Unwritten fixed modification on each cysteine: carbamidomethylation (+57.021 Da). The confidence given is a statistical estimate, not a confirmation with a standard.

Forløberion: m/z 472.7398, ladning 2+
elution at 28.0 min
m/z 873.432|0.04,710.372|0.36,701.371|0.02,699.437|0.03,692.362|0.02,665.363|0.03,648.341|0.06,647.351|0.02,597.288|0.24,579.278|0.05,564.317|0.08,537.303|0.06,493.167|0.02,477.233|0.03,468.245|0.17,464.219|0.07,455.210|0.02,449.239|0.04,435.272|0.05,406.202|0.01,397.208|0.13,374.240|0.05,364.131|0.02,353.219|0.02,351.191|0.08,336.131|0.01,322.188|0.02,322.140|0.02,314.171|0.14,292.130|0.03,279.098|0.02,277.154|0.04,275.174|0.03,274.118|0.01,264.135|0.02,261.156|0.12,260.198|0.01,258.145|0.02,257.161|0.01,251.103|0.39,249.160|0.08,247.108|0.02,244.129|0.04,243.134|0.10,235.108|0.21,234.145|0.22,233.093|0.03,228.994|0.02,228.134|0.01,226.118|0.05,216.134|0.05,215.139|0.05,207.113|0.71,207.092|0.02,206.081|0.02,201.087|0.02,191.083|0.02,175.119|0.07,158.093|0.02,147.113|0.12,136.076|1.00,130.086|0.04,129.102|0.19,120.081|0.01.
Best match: AYLEAYSK - 99%
PTMs: none
Formula: C44H65N9O14
Precursor mass error: -0.1 ppm
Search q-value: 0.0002
Observed mass: 943.465 Da
Residues the ladder does not order: none
Ion assignments:
147.113 → y1 +K
234.145 → y2 +S
397.208 → y3 +Y
468.245 → y4 +A
597.288 → y5 +E
710.372 → y6 +L
873.432 → y7 +Y
235.108 → b2 +AY
477.233 → b4 +LE
129.102 → y1-H2O
130.086 → y1-NH3
216.134 → y2-H2O
579.278 → y5-H2O
692.362 → y6-H2O
207.113 → a2
449.239 → a4
201.087 → internal-EA
215.139 → internal-LE-CO
233.093 → internal-YS-H2O
243.134 → internal-LE
249.160 → internal-YL-CO
251.103 → internal-YS
277.154 → internal-YL
314.171 → internal-LEA
322.140 → internal-AYS
136.076 → imm. Y

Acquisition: Sample details: organism: Metallosphaera javensis; material: whole cells; treatment: none (host monoculture). Digestion of the proteins employed trypsin. Recorded with HCD fragmentation (instrument: Orbitrap Exploris 480).